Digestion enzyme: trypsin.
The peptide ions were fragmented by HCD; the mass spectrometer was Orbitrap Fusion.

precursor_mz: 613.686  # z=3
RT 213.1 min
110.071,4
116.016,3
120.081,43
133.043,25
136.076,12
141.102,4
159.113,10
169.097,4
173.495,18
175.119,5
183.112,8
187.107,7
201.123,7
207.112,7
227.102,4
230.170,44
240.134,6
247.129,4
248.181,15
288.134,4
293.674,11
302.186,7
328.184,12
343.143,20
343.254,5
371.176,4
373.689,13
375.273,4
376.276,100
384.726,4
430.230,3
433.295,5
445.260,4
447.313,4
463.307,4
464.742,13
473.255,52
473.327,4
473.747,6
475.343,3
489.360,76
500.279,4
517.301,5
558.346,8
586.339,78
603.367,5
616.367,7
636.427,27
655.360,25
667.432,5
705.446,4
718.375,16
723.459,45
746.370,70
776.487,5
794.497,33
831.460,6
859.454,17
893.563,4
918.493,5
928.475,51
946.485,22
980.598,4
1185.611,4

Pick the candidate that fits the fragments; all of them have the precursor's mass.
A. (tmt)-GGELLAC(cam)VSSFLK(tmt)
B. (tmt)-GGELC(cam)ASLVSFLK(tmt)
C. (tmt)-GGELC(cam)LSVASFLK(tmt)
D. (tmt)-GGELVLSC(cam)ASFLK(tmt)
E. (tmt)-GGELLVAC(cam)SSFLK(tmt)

Answer: C
b and y ions that find a matching peak: 6 for A, 7 for B, 12 for C, 7 for D and 6 for E.

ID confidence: 0.99
Labelled peaks:
| m/z | ion |
|---|---|
| 376.276 | y1 |
| 489.360 | y2 |
| 636.427 | y3 |
| 723.459 | y4 |
| 794.497 | y5 |
| 893.563 | y6 |
| 980.598 | y7 |
| 473.255 | b3 |
| 586.339 | b4 |
| 746.370 | b5 |
| 859.454 | b6 |
| 946.485 | b7 |
| 705.446 | y4-H2O |
| 776.487 | y5-H2O |
| 928.475 | b7-H2O |
| 1185.611 | b10-H2O |
| 445.260 | a3 |
| 558.346 | a4 |
| 718.375 | a5 |
| 831.460 | a6 |
| 918.493 | a7 |
| 159.113 | internal-SV-CO |
| 169.097 | internal-SV-H2O |
| 183.112 | internal-LS-H2O |
| 187.107 | internal-SV |
| 201.123 | internal-LS |
| 120.081 | imm. F |
| 133.043 | imm. C(cam) |
| 230.170 | cleaved tag |